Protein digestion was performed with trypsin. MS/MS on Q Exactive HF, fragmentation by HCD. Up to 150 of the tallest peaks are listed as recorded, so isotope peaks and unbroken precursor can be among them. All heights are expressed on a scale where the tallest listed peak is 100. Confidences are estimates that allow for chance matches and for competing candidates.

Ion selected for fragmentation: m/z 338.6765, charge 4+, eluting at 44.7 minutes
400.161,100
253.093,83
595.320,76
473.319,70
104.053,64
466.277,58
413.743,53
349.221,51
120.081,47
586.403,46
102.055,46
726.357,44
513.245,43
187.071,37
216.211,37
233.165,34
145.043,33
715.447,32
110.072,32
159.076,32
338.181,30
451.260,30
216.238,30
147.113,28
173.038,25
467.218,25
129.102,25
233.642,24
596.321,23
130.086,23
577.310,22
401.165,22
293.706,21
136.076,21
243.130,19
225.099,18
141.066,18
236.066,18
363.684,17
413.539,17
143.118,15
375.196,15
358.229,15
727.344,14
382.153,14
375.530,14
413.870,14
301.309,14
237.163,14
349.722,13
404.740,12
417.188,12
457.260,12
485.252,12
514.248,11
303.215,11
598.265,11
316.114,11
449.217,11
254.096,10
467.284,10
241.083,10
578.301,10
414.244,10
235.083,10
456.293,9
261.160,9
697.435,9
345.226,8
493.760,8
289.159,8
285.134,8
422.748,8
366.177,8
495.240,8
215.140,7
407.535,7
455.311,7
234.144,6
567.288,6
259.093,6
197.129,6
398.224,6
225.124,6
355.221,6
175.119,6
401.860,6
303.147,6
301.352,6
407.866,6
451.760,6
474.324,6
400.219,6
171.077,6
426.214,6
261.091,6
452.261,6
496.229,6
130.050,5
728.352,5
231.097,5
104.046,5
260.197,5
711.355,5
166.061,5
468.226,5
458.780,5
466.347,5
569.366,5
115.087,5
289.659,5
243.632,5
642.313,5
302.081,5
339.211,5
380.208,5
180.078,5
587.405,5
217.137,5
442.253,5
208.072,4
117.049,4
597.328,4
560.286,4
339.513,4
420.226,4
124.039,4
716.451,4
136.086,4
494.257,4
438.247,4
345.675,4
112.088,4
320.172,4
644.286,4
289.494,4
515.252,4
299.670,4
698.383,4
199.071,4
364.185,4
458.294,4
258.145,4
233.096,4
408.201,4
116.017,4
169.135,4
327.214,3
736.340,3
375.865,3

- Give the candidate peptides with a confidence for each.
  IDHFIMEYRK, probability 99%

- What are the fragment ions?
  102.055 -> imm(E); 104.053 -> imm(M); 110.072 -> imm(H); 112.088 -> imm(R-NH3); 120.081 -> imm(F); 129.102 -> y(1)-H2O+; 130.086 -> y(1)-NH3+; 136.076 -> imm(Y); 147.113 -> y(1)+; 233.642 -> y(3)++; 234.144 -> y(3)++ isotope; 289.159 -> y(4)-H2O++; 289.659 -> y(4)-H2O++ isotope; 303.215 -> y(2)+; 363.684 -> y(5)++; 364.185 -> y(5)++ isotope; 366.177 -> b(3)+; 375.196 -> y(8)+++; 375.530 -> y(8)+++ isotope; 375.865 -> y(8)+++ 2nd isotope; 400.161 -> int(DHF); 401.165 -> int(DHF) isotope; 413.539 -> y(9)+++; 413.870 -> y(9)+++ isotope; 420.226 -> y(6)++; 449.217 -> int(EYR); 466.277 -> y(3)+; 467.284 -> y(3)+ isotope; 485.252 -> y(7)-NH3++; 493.760 -> y(7)++; 494.257 -> y(7)++ isotope; 495.240 -> b(4)-H2O+; 513.245 -> b(4)+; 514.248 -> b(4)+ isotope; 515.252 -> b(4)+ 2nd isotope; 577.310 -> y(4)-H2O+; 595.320 -> y(4)+; 596.321 -> y(4)+ isotope; 597.328 -> y(4)+ 2nd isotope; 726.357 -> y(5)+